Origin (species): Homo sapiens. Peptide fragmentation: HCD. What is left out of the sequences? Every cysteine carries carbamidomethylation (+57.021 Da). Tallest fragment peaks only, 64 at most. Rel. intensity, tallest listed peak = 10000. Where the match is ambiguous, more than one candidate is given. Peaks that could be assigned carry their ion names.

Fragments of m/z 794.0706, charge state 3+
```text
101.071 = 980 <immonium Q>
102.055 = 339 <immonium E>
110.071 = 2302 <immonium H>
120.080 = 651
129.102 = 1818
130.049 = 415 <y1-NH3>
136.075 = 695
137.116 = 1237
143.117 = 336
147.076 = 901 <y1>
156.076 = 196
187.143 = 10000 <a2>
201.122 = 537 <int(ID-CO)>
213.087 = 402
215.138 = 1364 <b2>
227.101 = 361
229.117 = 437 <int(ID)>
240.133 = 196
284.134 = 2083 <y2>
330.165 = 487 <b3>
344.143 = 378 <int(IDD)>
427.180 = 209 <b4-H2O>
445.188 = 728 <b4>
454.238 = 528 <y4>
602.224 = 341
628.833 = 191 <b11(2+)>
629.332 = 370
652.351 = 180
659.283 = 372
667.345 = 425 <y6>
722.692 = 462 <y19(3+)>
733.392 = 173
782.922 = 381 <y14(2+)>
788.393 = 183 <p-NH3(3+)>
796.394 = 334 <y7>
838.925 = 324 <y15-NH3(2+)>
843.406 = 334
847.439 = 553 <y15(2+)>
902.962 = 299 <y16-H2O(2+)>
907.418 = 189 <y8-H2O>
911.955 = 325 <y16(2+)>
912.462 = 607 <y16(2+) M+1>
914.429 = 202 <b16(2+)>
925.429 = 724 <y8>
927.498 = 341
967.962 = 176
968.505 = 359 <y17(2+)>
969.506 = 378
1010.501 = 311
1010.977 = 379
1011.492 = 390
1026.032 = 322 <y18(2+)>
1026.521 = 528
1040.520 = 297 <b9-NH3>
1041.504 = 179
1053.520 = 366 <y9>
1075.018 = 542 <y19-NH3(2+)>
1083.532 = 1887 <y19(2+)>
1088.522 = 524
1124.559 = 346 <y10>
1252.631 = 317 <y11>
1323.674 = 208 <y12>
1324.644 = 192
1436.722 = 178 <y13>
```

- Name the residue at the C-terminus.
  Glutamine, i.e. Q.

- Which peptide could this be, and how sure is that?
  TIDDLEEKLAQAKEENVGLHQ (secure)